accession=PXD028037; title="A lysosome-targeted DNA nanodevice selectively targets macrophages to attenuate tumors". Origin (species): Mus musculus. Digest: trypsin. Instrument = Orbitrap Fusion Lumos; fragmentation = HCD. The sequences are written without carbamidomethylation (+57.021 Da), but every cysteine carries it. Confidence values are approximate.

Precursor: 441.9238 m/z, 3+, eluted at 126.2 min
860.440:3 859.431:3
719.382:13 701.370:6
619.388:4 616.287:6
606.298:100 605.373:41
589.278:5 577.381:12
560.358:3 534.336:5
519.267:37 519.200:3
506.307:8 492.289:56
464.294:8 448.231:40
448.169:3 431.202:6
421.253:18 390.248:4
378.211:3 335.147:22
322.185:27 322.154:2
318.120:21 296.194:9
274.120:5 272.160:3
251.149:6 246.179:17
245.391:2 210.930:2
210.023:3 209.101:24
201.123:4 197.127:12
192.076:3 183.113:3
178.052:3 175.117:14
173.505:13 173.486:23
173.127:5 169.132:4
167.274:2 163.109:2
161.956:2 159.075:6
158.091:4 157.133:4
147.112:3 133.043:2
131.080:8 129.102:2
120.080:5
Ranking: {"AHLVALLSAICR": "99%"}
PTMs: only the fixed ones | Calculated monoisotopic mass: 1322.7493 Da | Share of listed intensity explained: 75% | Source protein: Ras GTPase-activating protein 4 (Rasa4, Q6PFQ7) | Precursor neutral mass: 1322.750 Da | Order not fixed by the main ion series: A1-H2
Fragment assignments: {"int SA-28": 131.080, "immonium C(cam)": 133.043, "y1-17": 158.091, "int SA": 159.075, "int LS-28": 173.127, "y1": 175.117, "int LS-18": 183.113, "int LS": 201.123, "b2": 209.101, "int HL": 251.149, "int LSA": 272.160, "int IC": 274.120, "y2-17": 318.120, "b3": 322.185, "y2": 335.147, "b4": 421.253, "y3-17": 431.202, "y3": 448.231, "a5": 464.294, "b5": 492.289, "y4": 519.267, "a6": 577.381, "y5-17": 589.278, "b6": 605.373, "y5": 606.298, "y6-18": 701.370, "y6": 719.382}